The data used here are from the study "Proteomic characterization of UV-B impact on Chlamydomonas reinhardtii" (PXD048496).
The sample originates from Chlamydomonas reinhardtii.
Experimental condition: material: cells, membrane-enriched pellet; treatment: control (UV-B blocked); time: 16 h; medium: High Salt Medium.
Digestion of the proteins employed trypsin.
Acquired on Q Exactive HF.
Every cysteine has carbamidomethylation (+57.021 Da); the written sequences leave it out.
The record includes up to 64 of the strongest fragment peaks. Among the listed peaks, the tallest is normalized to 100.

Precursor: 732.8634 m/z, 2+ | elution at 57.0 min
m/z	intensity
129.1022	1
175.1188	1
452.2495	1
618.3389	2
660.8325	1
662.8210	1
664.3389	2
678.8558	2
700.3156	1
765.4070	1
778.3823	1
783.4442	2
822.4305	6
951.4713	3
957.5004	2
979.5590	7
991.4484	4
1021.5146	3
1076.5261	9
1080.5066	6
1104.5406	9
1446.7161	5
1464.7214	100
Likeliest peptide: (fo)-TVREEGFGSLWR
Chance of being right: 0.85
Also possible: other [0.15]
Modified residues: formylation on the N-terminus
Formula: C65H97N19O20
Calculated monoisotopic mass: 1463.7157 Da
Share of listed intensity explained: 78%
Taxon: Chlamydomonas reinhardtii
Order taken from the database: T1-R3, G8-S9
Ions assigned: y1 +R = 175.1188 | y5 = 618.3389 | y6 +F = 765.4070 | y7 +G = 822.4305 | y8 +E = 951.4713 | y9 +E = 1080.5066 | b6 = 700.3156 | b9 +FGS = 991.4484 | b10 +L = 1104.5406 | precursor = 1464.7214